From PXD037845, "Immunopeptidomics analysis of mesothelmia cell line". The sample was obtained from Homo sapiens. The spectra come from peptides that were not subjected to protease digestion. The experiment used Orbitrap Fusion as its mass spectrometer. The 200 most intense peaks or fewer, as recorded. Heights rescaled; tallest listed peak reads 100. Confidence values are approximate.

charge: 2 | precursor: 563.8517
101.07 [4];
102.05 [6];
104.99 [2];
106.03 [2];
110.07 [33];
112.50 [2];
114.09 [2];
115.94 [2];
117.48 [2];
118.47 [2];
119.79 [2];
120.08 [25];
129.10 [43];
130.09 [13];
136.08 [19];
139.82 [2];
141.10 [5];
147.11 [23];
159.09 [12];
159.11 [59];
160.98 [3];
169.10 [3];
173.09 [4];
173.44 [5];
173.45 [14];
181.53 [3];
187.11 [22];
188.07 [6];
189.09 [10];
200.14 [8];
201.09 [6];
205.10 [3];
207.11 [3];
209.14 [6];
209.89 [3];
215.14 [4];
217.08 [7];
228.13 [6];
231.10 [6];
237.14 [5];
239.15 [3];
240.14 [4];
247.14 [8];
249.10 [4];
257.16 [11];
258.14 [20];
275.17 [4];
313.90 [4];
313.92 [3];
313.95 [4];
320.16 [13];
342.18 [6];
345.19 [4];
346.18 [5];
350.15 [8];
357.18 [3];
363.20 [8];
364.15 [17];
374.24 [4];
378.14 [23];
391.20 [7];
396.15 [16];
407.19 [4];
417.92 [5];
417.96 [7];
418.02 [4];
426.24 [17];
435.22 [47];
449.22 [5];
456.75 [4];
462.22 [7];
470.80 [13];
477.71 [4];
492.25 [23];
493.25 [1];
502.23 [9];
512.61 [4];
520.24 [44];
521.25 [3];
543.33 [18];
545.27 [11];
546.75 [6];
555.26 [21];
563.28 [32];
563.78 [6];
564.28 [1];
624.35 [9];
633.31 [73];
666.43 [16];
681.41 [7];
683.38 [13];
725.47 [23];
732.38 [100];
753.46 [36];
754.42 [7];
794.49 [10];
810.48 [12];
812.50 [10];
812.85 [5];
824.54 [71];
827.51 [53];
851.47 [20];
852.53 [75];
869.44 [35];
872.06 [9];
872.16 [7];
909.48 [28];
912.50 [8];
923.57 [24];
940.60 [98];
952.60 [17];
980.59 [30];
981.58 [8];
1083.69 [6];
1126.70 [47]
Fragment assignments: 147.11 is y1, 275.17 is y2, 374.24 is y3, 827.51 is y7, 940.60 is y8, 470.80 is y8++, 187.11 is b2, 543.33 is b5, 753.46 is b7, 852.53 is b8, 980.59 is b9, 129.10 is y1-H2O, 130.09 is y1-NH3, 257.16 is y2-H2O, 258.14 is y2-NH3, 810.48 is y7-NH3, 923.57 is y8-NH3, 169.10 is b2-H2O, 159.11 is a2, 725.47 is a7, 824.54 is a8, 952.60 is a9, 1126.70 is p, 101.07 is Q immonium
Leading candidate: SVISRPIVQK [99%]
PTMs: none; Monoisotopic mass: 1125.6870 Da; Mass error: +1.6 ppm; Share of listed intensity explained: 42%; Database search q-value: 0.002; Protein match: Uncharacterized protein KIAA1958 (KIAA1958, Q8N8K9); Residues: 274-283; Precursor neutral mass: 1125.689 Da
Probable second peptide in the scan: EEHVNRTGW [z=2] - 205.10 is y1, 396.15 is b3, 633.31 is y5, 732.38 is y6, 869.44 is y7